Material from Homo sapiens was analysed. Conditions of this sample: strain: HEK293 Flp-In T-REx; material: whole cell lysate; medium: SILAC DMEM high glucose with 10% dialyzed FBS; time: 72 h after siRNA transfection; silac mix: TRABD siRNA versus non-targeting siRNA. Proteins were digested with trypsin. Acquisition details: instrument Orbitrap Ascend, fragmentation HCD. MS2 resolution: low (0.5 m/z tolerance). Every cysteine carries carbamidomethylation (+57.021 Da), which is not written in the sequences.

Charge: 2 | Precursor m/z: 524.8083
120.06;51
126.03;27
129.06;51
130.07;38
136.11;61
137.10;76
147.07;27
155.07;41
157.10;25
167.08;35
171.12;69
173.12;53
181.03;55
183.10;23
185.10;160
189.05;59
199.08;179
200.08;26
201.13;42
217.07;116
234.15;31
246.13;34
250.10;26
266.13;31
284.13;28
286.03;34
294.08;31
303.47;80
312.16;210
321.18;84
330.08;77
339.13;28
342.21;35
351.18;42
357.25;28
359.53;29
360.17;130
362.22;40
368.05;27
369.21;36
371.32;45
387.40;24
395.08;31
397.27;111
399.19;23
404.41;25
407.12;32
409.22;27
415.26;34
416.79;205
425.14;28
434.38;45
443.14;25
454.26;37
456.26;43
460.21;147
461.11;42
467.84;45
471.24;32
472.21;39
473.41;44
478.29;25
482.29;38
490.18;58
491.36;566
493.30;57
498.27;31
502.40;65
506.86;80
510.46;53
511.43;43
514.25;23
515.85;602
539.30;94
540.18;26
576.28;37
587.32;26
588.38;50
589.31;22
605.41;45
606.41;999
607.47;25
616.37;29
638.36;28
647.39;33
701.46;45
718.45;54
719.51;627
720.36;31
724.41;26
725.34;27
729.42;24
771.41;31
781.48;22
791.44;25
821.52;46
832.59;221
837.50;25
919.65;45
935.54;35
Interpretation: ESLIDGIK[Label:13C(6)15N(2)]R[Label:13C(6)15N(4)]
Reliability: 65%
Close rivals: ESILDGLK[Label:13C(6)15N(2)]R[Label:13C(6)15N(4)] (35%)
These differ only by I and L, which have the same mass.
Fragment ions, taking the likeliest candidate:
y1 185.10
y2 321.18
y3 434.38
y4 491.36
y5 606.41
y6 719.51
y6²⁺ 360.17
y7 832.59
y7²⁺ 416.79
y8 919.65
y8²⁺ 460.21
b2 217.07
b3 330.08
y1-H2O 167.08
y5-H2O 588.38
y6-H2O 701.46
b2-H2O 199.08
b3-H2O 312.16
a2 189.05
prec-H2O²⁺ 515.85
y5 iso1 607.47
y6 iso1 720.36